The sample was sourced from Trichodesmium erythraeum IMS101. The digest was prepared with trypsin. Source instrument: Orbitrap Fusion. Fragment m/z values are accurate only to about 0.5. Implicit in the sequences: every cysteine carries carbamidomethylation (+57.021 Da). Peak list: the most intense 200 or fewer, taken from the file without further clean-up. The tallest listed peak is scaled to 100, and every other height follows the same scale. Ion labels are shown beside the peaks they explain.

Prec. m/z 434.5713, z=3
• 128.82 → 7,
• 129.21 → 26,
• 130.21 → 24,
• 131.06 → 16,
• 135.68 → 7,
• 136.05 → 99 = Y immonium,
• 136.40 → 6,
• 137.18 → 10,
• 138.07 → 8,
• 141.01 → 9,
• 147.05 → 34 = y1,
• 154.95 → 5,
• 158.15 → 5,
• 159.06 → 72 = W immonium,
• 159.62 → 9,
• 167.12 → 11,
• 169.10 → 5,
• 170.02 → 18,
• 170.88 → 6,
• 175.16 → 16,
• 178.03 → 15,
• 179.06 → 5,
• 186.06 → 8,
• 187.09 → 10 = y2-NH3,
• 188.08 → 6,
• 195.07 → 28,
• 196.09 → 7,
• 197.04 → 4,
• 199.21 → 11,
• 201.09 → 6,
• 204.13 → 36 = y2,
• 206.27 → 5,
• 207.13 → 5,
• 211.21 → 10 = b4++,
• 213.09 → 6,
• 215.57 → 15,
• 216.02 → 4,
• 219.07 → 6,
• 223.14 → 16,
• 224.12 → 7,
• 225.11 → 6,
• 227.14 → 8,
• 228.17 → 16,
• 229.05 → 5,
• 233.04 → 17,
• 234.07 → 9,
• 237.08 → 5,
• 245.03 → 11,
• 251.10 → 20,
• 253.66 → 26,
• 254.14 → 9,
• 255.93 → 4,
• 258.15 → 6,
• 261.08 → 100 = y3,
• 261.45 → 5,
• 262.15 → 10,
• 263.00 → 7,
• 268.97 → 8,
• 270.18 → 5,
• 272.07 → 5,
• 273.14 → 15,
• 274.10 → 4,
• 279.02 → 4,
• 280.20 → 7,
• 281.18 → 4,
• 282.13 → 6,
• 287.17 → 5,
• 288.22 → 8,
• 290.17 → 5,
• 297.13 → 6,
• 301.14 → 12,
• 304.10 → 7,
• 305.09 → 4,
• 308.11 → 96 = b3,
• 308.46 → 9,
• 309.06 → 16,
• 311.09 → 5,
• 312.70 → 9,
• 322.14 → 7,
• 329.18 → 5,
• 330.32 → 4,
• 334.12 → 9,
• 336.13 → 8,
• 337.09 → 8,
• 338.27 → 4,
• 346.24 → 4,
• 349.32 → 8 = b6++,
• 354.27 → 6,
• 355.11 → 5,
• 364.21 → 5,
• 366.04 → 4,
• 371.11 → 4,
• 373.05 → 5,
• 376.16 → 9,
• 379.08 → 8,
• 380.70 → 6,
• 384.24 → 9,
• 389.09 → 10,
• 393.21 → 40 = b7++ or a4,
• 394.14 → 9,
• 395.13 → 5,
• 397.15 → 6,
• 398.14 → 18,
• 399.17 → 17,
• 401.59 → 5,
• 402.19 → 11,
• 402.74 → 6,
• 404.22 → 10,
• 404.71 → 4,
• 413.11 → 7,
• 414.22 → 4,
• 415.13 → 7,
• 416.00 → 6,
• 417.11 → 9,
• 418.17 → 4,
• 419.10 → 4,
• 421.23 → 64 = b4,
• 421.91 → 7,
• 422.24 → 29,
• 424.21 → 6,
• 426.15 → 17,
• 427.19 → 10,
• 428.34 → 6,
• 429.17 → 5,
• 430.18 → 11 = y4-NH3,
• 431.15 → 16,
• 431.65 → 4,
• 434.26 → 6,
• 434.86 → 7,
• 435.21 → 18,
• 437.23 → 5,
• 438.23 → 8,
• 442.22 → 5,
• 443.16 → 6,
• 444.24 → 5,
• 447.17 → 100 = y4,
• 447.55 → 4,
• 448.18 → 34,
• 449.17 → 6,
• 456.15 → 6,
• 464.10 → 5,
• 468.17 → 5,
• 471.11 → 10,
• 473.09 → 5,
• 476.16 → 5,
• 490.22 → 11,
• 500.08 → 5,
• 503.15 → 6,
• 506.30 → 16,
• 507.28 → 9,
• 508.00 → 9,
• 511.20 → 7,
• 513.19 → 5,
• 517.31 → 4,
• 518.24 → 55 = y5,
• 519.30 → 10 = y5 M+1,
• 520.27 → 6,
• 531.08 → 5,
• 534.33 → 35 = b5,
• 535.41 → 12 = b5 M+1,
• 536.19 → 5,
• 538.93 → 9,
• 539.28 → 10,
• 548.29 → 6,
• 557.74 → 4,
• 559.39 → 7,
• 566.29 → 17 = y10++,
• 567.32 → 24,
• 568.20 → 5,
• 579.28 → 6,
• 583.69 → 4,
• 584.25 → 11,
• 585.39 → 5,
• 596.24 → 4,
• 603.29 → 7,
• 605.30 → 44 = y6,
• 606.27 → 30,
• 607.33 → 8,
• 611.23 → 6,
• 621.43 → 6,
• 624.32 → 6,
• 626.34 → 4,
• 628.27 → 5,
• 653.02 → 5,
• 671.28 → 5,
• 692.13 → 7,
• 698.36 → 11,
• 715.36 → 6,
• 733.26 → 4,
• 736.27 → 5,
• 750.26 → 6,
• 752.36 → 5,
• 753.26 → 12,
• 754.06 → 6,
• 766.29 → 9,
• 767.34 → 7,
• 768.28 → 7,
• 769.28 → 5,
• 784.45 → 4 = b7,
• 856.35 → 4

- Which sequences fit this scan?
  LGHLIYSAWGGK
Match probability: 99%
Other possibilities: none found

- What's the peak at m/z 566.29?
  That peak, m/z 566.29, is y10++: the last 10 residues (HLIYSAWGGK), charge 2+.

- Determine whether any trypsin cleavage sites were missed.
  No missed sites.